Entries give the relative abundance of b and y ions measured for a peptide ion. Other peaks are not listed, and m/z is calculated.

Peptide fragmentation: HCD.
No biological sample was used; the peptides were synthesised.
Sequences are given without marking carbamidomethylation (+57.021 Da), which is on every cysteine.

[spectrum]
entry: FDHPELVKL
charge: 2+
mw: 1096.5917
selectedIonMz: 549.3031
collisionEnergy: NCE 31
mz, Abund, annotation
132.102, 14, y1
260.197, 76, y2
263.103, 5, b2
349.726, 4, y6++
359.265, 9, y3
400.162, 100, b3
418.255, 39, y7++
472.349, 5, y4
475.769, 11, y8++
483.756, 6, b8++
497.214, 2, b4
601.392, 2, y5
626.257, 35, b5
698.445, 62, y6
739.341, 80, b6
835.504, 8, y7
838.409, 95, b7
950.531, 3, y8
966.504, 5, b8

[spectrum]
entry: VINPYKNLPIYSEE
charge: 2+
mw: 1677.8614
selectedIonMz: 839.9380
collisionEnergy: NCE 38
mz, Abund, annotation
148.060, 48, y1
213.160, 100, b2
277.103, 22, y2
327.203, 49, b3
364.135, 23, y3
415.232, 1, b7++
424.255, 8, b4
471.774, 1, b8++
520.300, 6, b9++
527.198, 11, y4
587.319, 5, b5
715.414, 5, b6
737.335, 13, y6
829.457, 14, b7
850.419, 3, y7
942.541, 19, b8
1039.594, 3, b9
1092.557, 1, y9
1152.678, 5, b10
1352.673, 3, y11

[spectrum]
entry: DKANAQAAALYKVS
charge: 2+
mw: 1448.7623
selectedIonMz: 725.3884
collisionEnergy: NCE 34
mz, Abund, annotation
205.118, 13, y2
244.129, 100, b2
315.166, 28, b3
333.213, 51, y3
350.175, 4, b7++
385.693, 10, b8++
421.212, 7, b9++
429.209, 12, b4
477.754, 4, b10++
496.277, 16, y4
500.246, 12, b5
609.361, 5, y5
628.305, 10, b6
667.875, 8, y13++
672.867, 24, b13++
680.398, 5, y6
699.342, 8, b7
751.435, 5, y7
770.379, 13, b8
822.472, 6, y8
841.416, 30, b9
950.531, 4, y9
954.500, 36, b10
1021.568, 5, y10
1117.564, 27, b11
1135.611, 6, y11
1245.659, 2, b12

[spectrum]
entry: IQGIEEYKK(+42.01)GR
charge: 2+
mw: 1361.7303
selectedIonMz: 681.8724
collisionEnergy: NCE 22
mz, Abund, annotation
175.119, 9, y1
232.140, 13, y2
242.150, 44, b2
299.171, 24, b3
402.246, 33, y3
412.255, 9, b4
530.341, 9, y4
541.298, 9, b5
561.301, 96, y9++
625.330, 54, y10++
693.404, 11, y5
822.447, 24, y6
951.489, 69, y7
1121.595, 100, y9
1131.604, 11, b9
1188.626, 7, b10

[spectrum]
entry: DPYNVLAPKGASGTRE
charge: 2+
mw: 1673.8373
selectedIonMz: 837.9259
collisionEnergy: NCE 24
mz, Abund, annotation
213.087, 2, b2
376.150, 3, b3
490.193, 11, b4
543.799, 2, y11++
549.263, 2, y5
589.262, 20, b5
593.333, 2, y12++
650.354, 6, y13++
677.321, 5, y7
702.346, 13, b6
731.886, 8, y14++
764.399, 3, b15++
773.383, 22, b7
780.412, 100, y15++
805.416, 1, y8
902.469, 39, y9
973.506, 18, y10
1086.590, 17, y11
1185.659, 3, y12

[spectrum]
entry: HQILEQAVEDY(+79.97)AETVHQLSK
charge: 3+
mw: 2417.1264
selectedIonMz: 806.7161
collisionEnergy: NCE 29
mz, Abund, annotation
147.113, 25, y1
234.145, 34, y2
266.125, 68, b2
347.229, 10, y3
375.201, 37, b6++
379.209, 36, b3
406.735, 7, y7++
410.719, 39, b7++
460.253, 8, b8++
475.287, 25, y4
492.293, 30, b4
506.775, 11, y9++
612.346, 67, y5
621.336, 34, b5
628.290, 19, y10++
685.803, 33, y11++
703.803, 10, b11++
711.415, 22, y6
749.394, 50, b6
750.324, 20, y12++
799.859, 26, y13++
812.462, 46, y7
820.431, 100, b7
835.377, 18, y14++
919.500, 82, b8
941.505, 46, y8
963.928, 8, y16++
972.430, 6, b16++
1012.542, 34, y9
1020.470, 21, y17++
1036.460, 20, b17++
1048.542, 33, b9
1077.012, 37, y18++
1093.002, 9, b18++
1141.041, 7, y19++
1163.569, 22, b10
1255.572, 10, y10
1370.599, 34, y11
1406.599, 8, b11
1499.641, 11, y12